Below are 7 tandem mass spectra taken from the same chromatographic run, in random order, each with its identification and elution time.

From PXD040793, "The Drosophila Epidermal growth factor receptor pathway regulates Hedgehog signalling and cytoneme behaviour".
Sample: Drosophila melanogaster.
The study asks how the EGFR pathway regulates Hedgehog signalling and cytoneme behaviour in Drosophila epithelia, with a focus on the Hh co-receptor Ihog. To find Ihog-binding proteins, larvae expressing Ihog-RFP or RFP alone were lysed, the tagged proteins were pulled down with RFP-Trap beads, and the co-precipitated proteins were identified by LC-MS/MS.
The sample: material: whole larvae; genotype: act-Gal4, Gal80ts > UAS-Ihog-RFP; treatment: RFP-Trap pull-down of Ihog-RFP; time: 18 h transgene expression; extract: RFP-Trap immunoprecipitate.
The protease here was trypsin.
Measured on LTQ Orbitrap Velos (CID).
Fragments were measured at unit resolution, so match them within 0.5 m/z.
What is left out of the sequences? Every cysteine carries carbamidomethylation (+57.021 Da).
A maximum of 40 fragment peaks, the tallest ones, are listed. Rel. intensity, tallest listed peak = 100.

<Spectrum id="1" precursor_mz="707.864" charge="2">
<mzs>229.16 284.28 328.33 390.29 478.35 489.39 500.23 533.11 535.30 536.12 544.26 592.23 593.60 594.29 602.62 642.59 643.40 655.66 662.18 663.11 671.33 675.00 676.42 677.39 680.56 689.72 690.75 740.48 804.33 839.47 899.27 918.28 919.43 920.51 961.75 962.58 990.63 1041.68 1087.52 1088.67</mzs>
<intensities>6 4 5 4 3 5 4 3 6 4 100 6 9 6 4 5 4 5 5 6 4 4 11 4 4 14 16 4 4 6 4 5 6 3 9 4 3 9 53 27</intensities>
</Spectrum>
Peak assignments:
229.16,b2
544.26,y10 2+
592.23,y5
593.60,y11 2+
804.33,y7
1087.52,y10
1088.67,y10 13C
Best hit: DLVPADVLNSESR (prob. 99%)
Recorded at 86.7 min

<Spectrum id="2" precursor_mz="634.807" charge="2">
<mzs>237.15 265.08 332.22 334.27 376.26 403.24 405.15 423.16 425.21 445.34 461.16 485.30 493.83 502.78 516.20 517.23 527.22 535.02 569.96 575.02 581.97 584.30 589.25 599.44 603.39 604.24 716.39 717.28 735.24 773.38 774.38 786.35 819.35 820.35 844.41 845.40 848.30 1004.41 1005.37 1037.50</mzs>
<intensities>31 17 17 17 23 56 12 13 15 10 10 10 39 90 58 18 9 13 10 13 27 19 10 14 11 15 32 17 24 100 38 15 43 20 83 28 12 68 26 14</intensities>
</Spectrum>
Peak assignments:
237.15,a2
265.08,b2
403.24,y3
423.16,y8 2+
425.21,b3
502.78,y9 2+
516.20,y4
517.23,y4 13C
584.30,y10 2+
716.39,y6
717.28,y6 13C
735.24,b7-H2O
773.38,y7
774.38,y7 13C
844.41,y8
845.40,y8 13C
848.30,b8-H2O
1004.41,y9
1005.37,y9 13C
Best hit: TYCAGSLINNR (prob. 99%)
Recorded at 48.1 min

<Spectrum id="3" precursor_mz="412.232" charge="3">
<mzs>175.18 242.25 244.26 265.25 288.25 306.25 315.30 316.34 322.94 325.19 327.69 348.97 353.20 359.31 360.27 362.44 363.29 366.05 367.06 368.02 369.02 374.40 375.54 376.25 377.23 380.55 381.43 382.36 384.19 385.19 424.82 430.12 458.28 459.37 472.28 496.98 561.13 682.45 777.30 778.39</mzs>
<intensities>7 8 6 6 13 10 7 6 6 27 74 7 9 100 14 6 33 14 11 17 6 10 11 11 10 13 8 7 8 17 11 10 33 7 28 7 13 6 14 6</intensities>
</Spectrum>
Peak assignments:
175.18,y1
288.25,y2
359.31,y3
360.27,y3 13C
472.28,y4
Best hit: QDDKYLLALR (prob. 90%)
Recorded at 49.1 min

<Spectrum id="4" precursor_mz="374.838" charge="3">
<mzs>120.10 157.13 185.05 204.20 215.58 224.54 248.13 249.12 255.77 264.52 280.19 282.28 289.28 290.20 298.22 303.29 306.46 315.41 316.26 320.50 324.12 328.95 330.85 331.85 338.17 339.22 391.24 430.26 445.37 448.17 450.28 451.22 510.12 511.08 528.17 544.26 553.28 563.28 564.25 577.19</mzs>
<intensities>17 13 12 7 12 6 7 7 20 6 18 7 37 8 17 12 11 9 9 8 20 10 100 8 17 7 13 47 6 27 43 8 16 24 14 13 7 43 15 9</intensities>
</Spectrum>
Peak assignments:
120.10,F immonium
157.13,y1-H2O
224.54,y4 2+
248.13,b2-H2O
255.77,b4-H2O 2+
264.52,b4 2+
289.28,y5-H2O 2+
298.22,y5 2+
338.17,b5 2+
391.24,y3
448.17,y4
528.17,b4
Best hit: QHFDFGTDR (prob. 95%)
Recorded at 37.4 min

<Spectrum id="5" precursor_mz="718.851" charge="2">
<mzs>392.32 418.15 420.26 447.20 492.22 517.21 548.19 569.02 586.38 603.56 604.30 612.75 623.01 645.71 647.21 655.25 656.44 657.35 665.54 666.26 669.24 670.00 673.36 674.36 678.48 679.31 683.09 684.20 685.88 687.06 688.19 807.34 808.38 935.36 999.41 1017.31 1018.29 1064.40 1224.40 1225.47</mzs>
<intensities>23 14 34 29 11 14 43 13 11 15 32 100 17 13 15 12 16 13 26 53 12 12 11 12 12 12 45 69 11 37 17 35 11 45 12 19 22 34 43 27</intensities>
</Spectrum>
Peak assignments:
447.20,y4
548.19,y5
612.75,y10 2+
647.21,y6
669.24,y11 2+
807.34,y7
808.38,y7 13C
935.36,y8
1064.40,y9
1224.40,y10
1225.47,y10 13C
Best hit: VICEQCVTSNVK (prob. 99%)
Recorded at 35.9 min

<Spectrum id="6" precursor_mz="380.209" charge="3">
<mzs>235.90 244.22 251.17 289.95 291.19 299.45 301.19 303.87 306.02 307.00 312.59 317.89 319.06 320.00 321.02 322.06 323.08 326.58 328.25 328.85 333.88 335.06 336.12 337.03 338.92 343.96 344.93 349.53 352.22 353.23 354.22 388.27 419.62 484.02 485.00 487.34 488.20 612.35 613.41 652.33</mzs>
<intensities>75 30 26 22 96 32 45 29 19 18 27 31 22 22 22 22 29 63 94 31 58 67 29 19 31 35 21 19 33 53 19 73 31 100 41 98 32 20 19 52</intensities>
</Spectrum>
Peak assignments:
244.22,y5 2+
291.19,b5 2+
301.19,y3
326.58,b6 2+
328.25,y7 2+
388.27,y4
419.62,b8 2+
487.34,y5
488.20,y5 13C
652.33,b6
Best hit: KEPEPAVSPGK (prob. 99%)
Recorded at 10.5 min

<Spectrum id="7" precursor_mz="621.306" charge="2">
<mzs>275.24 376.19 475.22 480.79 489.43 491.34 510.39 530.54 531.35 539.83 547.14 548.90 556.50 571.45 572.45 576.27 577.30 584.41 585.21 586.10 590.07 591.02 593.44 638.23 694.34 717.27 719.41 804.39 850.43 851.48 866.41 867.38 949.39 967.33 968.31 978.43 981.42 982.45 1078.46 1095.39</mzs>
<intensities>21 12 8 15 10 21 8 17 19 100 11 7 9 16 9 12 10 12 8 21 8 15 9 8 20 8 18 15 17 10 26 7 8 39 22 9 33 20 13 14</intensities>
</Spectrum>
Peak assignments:
275.24,y2
376.19,b3
491.34,y4 or y8 2+
539.83,y9 2+
638.23,b5
719.41,y6
866.41,y7
867.38,y7 13C
949.39,b8-H2O
967.33,b8
968.31,b8 13C
981.42,y8
982.45,y8 13C
1078.46,y9
1095.39,b9
Best hit: YPDFDLTDKK (prob. 99%)
Recorded at 63.1 min